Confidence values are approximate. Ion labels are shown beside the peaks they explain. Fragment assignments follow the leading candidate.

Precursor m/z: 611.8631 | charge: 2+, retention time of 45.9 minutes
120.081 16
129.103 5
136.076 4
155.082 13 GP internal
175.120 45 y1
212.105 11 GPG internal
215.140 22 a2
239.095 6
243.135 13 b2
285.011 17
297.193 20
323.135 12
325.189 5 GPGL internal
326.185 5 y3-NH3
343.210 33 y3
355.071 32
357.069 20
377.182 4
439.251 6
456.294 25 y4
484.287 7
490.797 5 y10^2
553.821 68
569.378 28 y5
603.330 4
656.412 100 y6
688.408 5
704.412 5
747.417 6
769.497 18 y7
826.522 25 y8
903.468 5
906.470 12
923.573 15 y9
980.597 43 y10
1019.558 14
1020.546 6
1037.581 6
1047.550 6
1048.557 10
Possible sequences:
1. IEGPGLSILPAR	firm, 99%
Modifications: none
Elemental formula: C55H95N15O16
Calculated monoisotopic mass: 1221.7081 Da
Intensity explained: 58%
Bonds covered: 9 of 11
Protein: Ciliated left-right organizer ZP-N domains-containing protein (CIROZ, Q8N9H9)
Position in protein: 652-663
Precursor neutral mass: 1221.712 Da
Order taken from the database: I1-E2, P10-A11

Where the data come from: Sample: Homo sapiens. Acquired with HCD fragmentation.